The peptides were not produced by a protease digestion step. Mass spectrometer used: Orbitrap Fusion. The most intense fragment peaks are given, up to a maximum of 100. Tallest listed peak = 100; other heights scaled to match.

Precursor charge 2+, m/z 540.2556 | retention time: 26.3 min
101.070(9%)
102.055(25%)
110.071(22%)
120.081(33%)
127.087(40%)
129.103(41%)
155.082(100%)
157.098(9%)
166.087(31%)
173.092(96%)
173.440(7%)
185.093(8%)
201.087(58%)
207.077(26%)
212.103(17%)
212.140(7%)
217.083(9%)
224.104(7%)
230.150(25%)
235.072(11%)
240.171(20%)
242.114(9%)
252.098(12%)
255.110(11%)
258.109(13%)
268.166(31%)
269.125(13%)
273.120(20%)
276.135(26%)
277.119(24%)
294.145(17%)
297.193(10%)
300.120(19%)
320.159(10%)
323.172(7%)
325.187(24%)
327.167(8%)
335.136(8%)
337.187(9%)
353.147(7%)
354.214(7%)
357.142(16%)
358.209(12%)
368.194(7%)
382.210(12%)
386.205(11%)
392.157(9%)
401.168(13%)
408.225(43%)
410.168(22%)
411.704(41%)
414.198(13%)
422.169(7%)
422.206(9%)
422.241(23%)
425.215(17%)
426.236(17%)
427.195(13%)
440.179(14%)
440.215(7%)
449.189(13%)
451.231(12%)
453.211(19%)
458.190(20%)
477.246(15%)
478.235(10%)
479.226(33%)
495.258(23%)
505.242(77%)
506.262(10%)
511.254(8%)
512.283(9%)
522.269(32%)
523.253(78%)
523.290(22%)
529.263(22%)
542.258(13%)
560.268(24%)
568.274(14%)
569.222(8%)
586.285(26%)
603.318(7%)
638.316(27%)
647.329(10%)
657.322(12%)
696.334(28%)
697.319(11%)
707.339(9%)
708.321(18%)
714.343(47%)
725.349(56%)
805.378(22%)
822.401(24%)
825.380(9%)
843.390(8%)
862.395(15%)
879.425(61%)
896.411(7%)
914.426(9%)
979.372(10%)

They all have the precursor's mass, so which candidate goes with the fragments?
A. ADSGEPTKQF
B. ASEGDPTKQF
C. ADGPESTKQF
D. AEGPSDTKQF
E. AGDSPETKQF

Choose D, AEGPSDTKQF.

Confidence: 0.99
What each peak is: 166.087 -> y1 | 294.145 -> y2 | 422.241 -> y3 | 523.290 -> y4 | 638.316 -> y5 | 725.349 -> y6 | 822.401 -> y7 | 411.704 -> y7(2+) | 879.425 -> y8 | 440.215 -> y8(2+) | 201.087 -> b2 | 258.109 -> b3 | 914.426 -> b9 | 276.135 -> y2-H2O | 277.119 -> y2-NH3 | 506.262 -> y4-NH3 | 707.339 -> y6-H2O | 708.321 -> y6-NH3 | 805.378 -> y7-NH3 | 862.395 -> y8-NH3 | 896.411 -> b9-H2O | 173.092 -> a2 | 224.104 -> int. GPS-H2O | 242.114 -> int. GPS | 300.120 -> int. PSD | 357.142 -> int. GPSD | 358.209 -> int. TKQ | 401.168 -> int. PSDT | 529.263 -> int. PSDTK | 657.322 -> int. PSDTKQ | 101.070 -> immonium Q | 102.055 -> immonium E | 120.081 -> immonium F